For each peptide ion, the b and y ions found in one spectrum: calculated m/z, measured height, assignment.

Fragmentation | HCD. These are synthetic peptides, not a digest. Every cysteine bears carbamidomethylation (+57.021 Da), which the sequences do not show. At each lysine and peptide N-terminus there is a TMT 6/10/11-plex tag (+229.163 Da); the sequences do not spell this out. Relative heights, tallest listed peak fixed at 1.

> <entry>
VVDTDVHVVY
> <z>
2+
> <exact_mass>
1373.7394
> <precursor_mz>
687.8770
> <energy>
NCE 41
m/z | rel_int | ion
:--- | :--- | :---
329.2386 | 0.070 | b1
428.3070 | 0.050 | b2
498.2716 | 0.040 | b7++
543.3340 | 0.120 | b3
644.3817 | 0.030 | b4
759.4086 | 1.000 | b5
858.4770 | 0.370 | b6
//

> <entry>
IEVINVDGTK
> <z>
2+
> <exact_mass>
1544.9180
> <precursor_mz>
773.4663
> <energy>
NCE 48
m/z | rel_int | ion
:--- | :--- | :---
343.2543 | 0.390 | b1
376.2757 | 0.190 | y1
472.2969 | 1.000 | b2
477.3234 | 0.050 | y2
534.3448 | 0.290 | y3
571.3653 | 0.330 | b3
649.3718 | 0.060 | y4
684.4493 | 0.090 | b4
748.4402 | 0.020 | y5
798.4922 | 0.070 | b5
862.4832 | 0.030 | y6
975.5672 | 0.020 | y7
1012.5876 | 0.020 | b7
//

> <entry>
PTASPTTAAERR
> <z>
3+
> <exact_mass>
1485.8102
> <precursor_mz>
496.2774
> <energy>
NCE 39
m/z | rel_int | ion
:--- | :--- | :---
166.1137 | 0.680 | y2++
175.1190 | 0.720 | y1
266.1535 | 0.040 | y4++
301.6721 | 0.060 | y5++
331.2201 | 0.120 | y2
352.1959 | 0.110 | y6++
451.2462 | 0.150 | y8++
460.2627 | 0.040 | y3
494.7621 | 0.120 | y9++
499.3078 | 0.410 | b3
530.2807 | 0.060 | y10++
531.2997 | 0.110 | y4
580.8046 | 0.050 | y11++
586.3398 | 1.000 | b4
602.3369 | 0.120 | y5
656.8566 | 0.200 | b11++
703.3846 | 0.100 | y6
784.4402 | 0.110 | b6
804.4323 | 0.060 | y7
885.4879 | 0.060 | b7
901.4850 | 0.060 | y8
988.5170 | 0.050 | y9
1156.6047 | 0.080 | b10
//

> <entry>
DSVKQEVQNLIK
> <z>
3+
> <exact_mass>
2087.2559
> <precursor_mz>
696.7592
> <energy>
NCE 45
m/z | rel_int | ion
:--- | :--- | :---
345.1971 | 0.560 | b1
376.2757 | 1.000 | y1
432.2292 | 0.320 | b2
444.7814 | 0.140 | b4++
489.3598 | 0.530 | y2
508.8107 | 0.190 | b5++
531.2976 | 0.200 | b3
573.3320 | 0.730 | b6++
602.4438 | 0.130 | y3
622.8661 | 0.200 | b7++
686.8954 | 0.240 | b8++
716.4868 | 0.130 | y4
743.9169 | 0.280 | b9++
844.5453 | 0.110 | y5
888.5555 | 0.060 | b4
943.6138 | 0.060 | y6
1016.6141 | 0.070 | b5
1145.6566 | 0.060 | b6
//

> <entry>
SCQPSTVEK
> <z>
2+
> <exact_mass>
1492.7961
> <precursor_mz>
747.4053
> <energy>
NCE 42
m/z | rel_int | ion
:--- | :--- | :---
317.2022 | 0.510 | b1
376.2757 | 0.830 | y1
477.2329 | 0.640 | b2
505.3183 | 0.540 | y2
604.3867 | 0.310 | y3
605.2914 | 0.930 | b3
705.4344 | 0.240 | y4
789.3763 | 0.100 | b5
792.4664 | 0.140 | y5
889.5192 | 1.000 | y6
989.4924 | 0.110 | b7
1118.5349 | 0.110 | b8
//

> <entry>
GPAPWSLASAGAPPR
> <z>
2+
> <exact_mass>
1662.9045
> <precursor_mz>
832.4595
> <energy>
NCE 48
m/z | rel_int | ion
:--- | :--- | :---
175.1190 | 0.452 | y1
272.1717 | 0.151 | y2
287.1917 | 1.000 | b1
369.2245 | 0.430 | y3
384.2444 | 0.280 | b2
440.2616 | 0.097 | y4
455.2816 | 0.764 | b3
497.2831 | 0.118 | y5
552.3343 | 0.043 | b4
568.3202 | 0.075 | y6
655.3522 | 0.075 | y7
726.3893 | 0.097 | y8
738.4136 | 0.129 | b5
825.4457 | 0.226 | b6
839.4734 | 0.054 | y9
926.5054 | 0.086 | y10
938.5297 | 0.065 | b7
1009.5668 | 0.032 | b8
1096.5989 | 0.032 | b9
1112.5847 | 0.032 | y11
1209.6375 | 0.043 | y12
//